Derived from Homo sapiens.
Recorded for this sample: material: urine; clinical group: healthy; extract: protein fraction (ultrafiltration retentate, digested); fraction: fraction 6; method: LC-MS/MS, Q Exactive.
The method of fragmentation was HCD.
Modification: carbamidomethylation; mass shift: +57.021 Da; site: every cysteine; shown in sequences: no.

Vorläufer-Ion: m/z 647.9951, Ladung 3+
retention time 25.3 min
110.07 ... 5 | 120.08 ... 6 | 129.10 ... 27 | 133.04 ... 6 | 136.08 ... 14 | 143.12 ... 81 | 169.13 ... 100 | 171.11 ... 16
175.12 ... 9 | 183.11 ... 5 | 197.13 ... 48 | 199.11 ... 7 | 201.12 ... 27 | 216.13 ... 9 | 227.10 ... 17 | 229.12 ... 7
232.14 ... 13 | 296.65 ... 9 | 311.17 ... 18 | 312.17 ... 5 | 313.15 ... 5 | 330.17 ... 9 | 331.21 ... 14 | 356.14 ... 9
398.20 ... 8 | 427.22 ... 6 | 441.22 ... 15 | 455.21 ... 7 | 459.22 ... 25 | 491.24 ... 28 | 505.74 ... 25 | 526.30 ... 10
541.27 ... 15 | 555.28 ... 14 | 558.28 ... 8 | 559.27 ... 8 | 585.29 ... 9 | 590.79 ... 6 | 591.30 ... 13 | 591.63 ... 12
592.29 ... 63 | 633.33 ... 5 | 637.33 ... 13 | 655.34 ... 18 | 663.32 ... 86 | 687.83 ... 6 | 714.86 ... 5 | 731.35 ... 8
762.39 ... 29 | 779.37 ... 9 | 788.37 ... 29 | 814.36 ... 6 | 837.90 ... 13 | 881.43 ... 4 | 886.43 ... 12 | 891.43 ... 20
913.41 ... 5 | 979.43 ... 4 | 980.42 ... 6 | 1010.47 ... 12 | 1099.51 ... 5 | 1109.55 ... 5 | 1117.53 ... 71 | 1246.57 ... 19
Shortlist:
1) GIPVNSKEPEEVATCVGR, 99%
Precursor error: +0.5 ppm
Intensity explained: 78%
Protein match: Cell surface glycoprotein MUC18 (MCAM, P43121)
Residues: 147-164
Species: Homo sapiens
Residues the ladder does not order: G1-I2, P9-E10
Assigned peaks: 133.04 -> C(cam) immonium | 143.12 -> a(2) | 169.13 -> int PV-CO | 171.11 -> b(2) | 175.12 -> y(1) | 197.13 -> int PV | 199.11 -> int EP-CO | 201.12 -> int EV-CO | 216.13 -> int SK | 227.10 -> int EP | 229.12 -> int EV | 232.14 -> y(2) | 296.65 -> y(5) 2+ | 311.17 -> int PVN | 312.17 -> int NSK-H2O | 330.17 -> int NSK | 331.21 -> y(3) | 356.14 -> int EPE | 398.20 -> int PVNS | 455.21 -> int PEEV | 459.22 -> int NSKE | 491.24 -> y(4) | 526.30 -> int PVNSK | 559.27 -> y(10) 2+ | 590.79 -> b(11) 2+ | 592.29 -> y(5) | 655.34 -> int PVNSKE | 663.32 -> y(6) | 687.83 -> y(12) 2+ | 731.35 -> y(13) 2+ | 762.39 -> y(7) | 779.37 -> y(14)-H2O 2+ | 788.37 -> y(14) 2+ | 837.90 -> y(15) 2+ | 886.43 -> y(16) 2+ | 891.43 -> y(8) | 1099.51 -> y(10)-H2O | 1117.53 -> y(10) | 1246.57 -> y(11)